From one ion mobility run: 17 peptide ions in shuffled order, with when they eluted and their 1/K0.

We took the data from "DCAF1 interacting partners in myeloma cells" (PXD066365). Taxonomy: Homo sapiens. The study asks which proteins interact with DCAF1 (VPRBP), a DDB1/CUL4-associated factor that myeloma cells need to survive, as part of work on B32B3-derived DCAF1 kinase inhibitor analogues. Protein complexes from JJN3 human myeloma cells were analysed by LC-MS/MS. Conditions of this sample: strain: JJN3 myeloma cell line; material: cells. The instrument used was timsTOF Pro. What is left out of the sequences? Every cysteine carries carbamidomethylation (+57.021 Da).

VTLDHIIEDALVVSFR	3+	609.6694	110.9	0.880
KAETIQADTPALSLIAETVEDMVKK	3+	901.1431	111.0	1.130
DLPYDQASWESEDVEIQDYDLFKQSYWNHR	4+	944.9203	104.6	1.047
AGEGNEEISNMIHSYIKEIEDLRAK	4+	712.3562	107.0	0.904
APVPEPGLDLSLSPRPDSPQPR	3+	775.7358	81.2	0.944
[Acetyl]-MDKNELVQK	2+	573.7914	45.8	0.878
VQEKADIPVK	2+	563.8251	36.4	0.870
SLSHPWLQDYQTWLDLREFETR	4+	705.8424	103.6	0.918
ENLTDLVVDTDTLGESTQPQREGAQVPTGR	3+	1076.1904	91.3	1.075
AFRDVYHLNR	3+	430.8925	44.1	0.748
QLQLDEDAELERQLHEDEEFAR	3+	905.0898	89.2	1.081
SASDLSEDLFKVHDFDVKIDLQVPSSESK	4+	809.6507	99.4	0.930
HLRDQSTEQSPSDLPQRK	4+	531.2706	32.5	0.821
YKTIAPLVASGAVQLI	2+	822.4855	99.7	1.057
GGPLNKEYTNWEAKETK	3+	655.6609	50.1	0.891
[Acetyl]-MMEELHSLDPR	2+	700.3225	91.5	0.974
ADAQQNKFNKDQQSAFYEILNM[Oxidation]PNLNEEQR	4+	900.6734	85.8	0.880